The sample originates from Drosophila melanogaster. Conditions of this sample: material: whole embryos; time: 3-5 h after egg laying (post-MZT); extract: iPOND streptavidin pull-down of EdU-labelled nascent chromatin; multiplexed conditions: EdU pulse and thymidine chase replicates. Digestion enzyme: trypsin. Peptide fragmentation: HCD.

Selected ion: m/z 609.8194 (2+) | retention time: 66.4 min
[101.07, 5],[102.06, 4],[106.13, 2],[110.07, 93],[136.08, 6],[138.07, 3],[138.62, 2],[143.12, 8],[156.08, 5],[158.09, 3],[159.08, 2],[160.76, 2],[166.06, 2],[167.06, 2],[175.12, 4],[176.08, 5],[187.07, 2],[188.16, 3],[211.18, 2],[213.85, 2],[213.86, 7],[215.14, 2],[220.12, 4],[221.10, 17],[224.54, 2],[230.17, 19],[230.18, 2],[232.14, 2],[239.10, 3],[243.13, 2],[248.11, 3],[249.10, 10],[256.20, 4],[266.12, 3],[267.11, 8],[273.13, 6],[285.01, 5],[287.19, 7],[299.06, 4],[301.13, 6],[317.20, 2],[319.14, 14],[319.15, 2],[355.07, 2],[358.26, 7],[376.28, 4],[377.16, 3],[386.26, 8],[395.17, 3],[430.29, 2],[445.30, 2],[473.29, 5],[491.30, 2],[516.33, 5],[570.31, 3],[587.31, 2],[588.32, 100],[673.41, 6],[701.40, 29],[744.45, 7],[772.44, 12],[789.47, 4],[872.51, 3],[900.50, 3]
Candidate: [+229.1629]-GVSDLAQHY
Match confidence: firm, 99%
Modifications: a TMT 6/10/11-plex tag on the N-terminus | Precursor error: -0.1 ppm | Share of listed intensity explained: 68% | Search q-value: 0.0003 | From protein: T-complex protein 1 subunit gamma (CCT3, P48605) | Location: 297-305 | Organism: Drosophila melanogaster | Neutral mass: 1217.624 Da | Specificity: one end was not made by the enzyme
Annotation: {"588.32": "b(4)", "110.07": "Imm-H", "701.40": "b(5)", "230.17": "tag ion", "319.14": "y(2)", "772.44": "b(6)", "386.26": "b(2)", "358.26": "a(2)", "744.45": "a(6)", "287.19": "b(1)", "673.41": "a(5)", "301.13": "y(2)-H2O", "136.08": "Imm-Y", "473.29": "b(3)", "101.07": "Imm-Q", "900.50": "b(7)", "266.12": "internal-QH", "570.31": "b(4)-H2O", "872.51": "a(7)", "445.30": "a(3)"}